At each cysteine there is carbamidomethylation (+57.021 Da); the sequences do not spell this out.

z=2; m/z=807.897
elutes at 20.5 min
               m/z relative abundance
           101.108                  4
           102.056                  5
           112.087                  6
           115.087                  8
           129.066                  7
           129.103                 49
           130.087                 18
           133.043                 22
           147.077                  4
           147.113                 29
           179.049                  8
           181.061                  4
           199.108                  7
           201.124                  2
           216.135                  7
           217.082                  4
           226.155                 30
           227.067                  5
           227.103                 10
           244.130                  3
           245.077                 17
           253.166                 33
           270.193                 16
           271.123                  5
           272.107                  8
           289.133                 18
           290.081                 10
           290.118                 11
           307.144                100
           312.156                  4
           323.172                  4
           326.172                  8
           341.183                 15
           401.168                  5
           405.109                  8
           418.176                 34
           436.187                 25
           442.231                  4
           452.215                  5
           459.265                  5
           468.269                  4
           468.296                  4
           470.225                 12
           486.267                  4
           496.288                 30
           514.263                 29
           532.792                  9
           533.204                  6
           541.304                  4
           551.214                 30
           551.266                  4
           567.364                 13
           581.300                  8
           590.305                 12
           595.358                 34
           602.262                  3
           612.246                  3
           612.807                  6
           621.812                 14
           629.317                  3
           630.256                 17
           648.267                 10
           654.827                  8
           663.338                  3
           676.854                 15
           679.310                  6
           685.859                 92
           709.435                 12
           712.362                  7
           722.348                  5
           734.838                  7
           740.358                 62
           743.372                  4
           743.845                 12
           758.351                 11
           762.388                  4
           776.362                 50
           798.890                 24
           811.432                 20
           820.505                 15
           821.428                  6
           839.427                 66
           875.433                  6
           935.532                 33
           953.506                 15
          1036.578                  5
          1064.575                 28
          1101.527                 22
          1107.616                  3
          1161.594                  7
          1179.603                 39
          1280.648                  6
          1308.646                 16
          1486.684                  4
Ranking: {"EDIRPEVPKDECK": 0.99}
Share of listed intensity explained: 78%; Cleavages seen: 11 of 12; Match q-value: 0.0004; Neutral mass: 1613.779 Da
Peaks accounted for: 147.113 (y1), 307.144 (y2), 436.187 (y3), 551.214 (y4), 679.310 (y5), 776.362 (y6), 875.433 (y7), 1101.527 (y9), 551.266 (y9^2), 629.317 (y10^2), 685.859 (y11^2), 743.372 (y12^2), 245.077 (b2), 514.263 (b4), 740.358 (b6), 839.427 (b7), 1064.575 (b9), 532.792 (b9^2), 1179.603 (b10), 590.305 (b10^2), 1308.646 (b11), 654.827 (b11^2), 734.838 (b12^2), 129.103 (y1-H2O), 130.087 (y1-NH3), 289.133 (y2-H2O), 290.118 (y2-NH3), 418.176 (y3-H2O), 533.204 (y4-H2O), 758.351 (y6-H2O), 676.854 (y11-H2O^2), 227.067 (b2-H2O), 722.348 (b6-H2O), 1161.594 (b10-H2O), 581.300 (b10-H2O^2), 102.056 (a1), 217.082 (a2), 486.267 (a4), 712.362 (a6), 811.432 (a7), 1036.578 (a9), 1280.648 (a11), 798.890 (parent-H2O^2), 199.108 (int. PE-CO), 216.135 (int. KD-CO), 226.155 (int. PK), 227.103 (int. PE), 244.130 (int. KD), 270.193 (int. IR), 290.081 (int. EC), 326.172 (int. PEV), 341.183 (int. PKD), 405.109 (int. DEC), 470.225 (int. PKDE), 496.288 (int. IRPE), 630.256 (int. PKDEC), 101.108 (immonium K), 112.087 (immonium R-NH3), 133.043 (immonium C(cam))

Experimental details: Source organism: Equus caballus. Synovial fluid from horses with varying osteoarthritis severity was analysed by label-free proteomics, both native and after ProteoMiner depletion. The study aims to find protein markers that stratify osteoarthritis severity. Sample conditions: material: synovial fluid; extract: native (no depletion). Peptides were generated by digestion with trypsin. Acquisition was done on Q Exactive.